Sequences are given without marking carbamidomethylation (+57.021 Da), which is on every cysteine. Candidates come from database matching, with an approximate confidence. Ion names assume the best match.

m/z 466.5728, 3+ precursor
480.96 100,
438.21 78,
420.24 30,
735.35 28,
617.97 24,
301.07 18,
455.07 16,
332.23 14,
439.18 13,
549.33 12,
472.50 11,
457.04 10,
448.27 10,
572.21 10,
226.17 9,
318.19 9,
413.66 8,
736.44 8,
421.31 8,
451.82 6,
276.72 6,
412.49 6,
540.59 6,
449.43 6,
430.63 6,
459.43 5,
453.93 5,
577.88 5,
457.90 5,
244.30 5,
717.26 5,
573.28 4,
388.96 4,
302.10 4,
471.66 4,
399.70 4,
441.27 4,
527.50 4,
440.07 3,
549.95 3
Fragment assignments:
- y(2) +PK, 244.30
- y(5) +LNT, 572.21
- y(6) +Y, 735.35
- y(8)^2+ +PQ, 480.96
- y(9)^2+ +H, 549.33
- y(10)^2+ +H, 617.97
- b(2) +YH, 301.07
- b(3) +H, 438.21
- b(5)^2+ +PQ, 332.23
- b(6)^2+ +Y, 413.66
- b(8)^2+ +LN, 527.50
- b(9)^2+ +T, 577.88
- y(2)-H2O, 226.17
- y(4)-H2O, 441.27
- b(3)-H2O, 420.24
- b(3)-H2O isotope, 421.31
- b(3) isotope, 439.18
- y(5) isotope, 573.28
- y(6) isotope, 736.44
Interpretation: YHHPQYLNTPK
Certainty: 0.99
Mods: none
Precursor mass error: +5.6 ppm
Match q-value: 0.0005
Observed mass: 1396.697 Da

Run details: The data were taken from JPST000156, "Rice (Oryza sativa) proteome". The sample under study is from Oryza sativa. Recorded for this sample: material: undifferentiated cultured cells; extract: tryptic digest; fraction: IEF fraction 5. The protease here was trypsin. What were the spectra measured on? LTQ Orbitrap. Expect fragment mass errors of up to 0.5 m/z.